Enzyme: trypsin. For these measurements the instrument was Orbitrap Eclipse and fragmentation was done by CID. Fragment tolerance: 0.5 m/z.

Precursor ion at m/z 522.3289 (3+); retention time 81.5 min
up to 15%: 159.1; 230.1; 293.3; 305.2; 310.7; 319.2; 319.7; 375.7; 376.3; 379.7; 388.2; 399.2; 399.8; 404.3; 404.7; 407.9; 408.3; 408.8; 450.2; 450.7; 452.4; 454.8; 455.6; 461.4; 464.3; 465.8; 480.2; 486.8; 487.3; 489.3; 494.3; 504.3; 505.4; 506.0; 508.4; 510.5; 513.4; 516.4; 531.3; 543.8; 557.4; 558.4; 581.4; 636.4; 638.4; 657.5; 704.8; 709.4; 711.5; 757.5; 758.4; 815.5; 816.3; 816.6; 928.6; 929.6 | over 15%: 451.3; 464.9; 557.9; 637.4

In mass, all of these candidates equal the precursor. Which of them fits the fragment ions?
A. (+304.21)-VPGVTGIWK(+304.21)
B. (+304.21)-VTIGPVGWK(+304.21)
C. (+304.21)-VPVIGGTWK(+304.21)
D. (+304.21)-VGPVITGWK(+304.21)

(+304.21)-VPGVTGIWK(+304.21) (A). In terms of matched b and y ions, the counts are 13 for A, 8 for B, 6 for C and 11 for D.

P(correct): 99%
Peak identities: y2++ = 319.2, y3++ = 375.7, b5++ = 379.7, b6-H2O++ = 399.2, b6++ = 408.3, y1 = 451.3, y1 iso1 = 452.4, y5++ = 454.8, b7++ = 464.9, y6++ = 504.3, p-H2O+++ = 516.4, b8++ = 557.9, b3 = 558.4, y2 = 637.4, y2 iso1 = 638.4, b4 = 657.5, b5 = 758.4, b6 = 815.5, b7 = 928.6, b7 iso1 = 929.6